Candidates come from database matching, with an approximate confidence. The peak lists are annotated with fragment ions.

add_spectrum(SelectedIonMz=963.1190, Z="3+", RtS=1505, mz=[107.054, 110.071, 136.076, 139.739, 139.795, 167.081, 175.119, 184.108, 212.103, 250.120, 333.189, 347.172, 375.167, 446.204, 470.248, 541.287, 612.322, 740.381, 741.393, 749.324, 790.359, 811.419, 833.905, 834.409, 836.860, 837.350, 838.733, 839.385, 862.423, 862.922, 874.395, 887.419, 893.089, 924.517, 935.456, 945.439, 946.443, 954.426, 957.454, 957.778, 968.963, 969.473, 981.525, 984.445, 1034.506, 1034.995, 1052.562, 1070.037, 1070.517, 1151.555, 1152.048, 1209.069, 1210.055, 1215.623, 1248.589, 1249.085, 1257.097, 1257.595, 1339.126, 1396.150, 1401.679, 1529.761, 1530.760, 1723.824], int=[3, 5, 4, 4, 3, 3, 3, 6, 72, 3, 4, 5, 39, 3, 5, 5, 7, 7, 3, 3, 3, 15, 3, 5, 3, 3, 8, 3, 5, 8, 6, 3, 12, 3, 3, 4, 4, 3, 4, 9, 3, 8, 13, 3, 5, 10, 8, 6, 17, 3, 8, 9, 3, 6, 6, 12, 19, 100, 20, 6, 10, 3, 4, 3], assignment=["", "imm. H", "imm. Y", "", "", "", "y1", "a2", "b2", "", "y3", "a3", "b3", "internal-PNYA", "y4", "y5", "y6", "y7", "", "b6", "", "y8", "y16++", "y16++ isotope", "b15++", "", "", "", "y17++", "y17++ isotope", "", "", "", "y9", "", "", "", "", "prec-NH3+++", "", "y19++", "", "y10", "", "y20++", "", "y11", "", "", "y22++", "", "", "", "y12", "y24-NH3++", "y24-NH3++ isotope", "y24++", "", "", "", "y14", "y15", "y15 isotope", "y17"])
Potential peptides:
1. PNYPNYAMNVGHQGEYAGIAQAAHSAR, 0.99
Mods: none
Chemical formula: C125H183N39O39S
Intensity explained: 53%
Bonds covered: 21 of 26
Protein match: Methyl-coenzyme M reductase subunit alpha (mcrA, Q6LWZ5)
Taxon: Methanococcus maripaludis
Residues the ladder does not order: P1-N2, P4-N5, N9-V10, G14-E15, S25-A26

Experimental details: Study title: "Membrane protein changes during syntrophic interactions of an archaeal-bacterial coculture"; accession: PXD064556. Organisms in this study: Nitratidesulfovibrio vulgaris str. Hildenborough and Methanococcus maripaludis S2. Recorded for this sample: treatment: monoculture; material: whole cells; medium: CCMA medium, anaerobic, 37 °C; time: stationary phase. Protein cleavage by trypsin. MS instrument: Orbitrap Exploris 480 | fragmentation: HCD.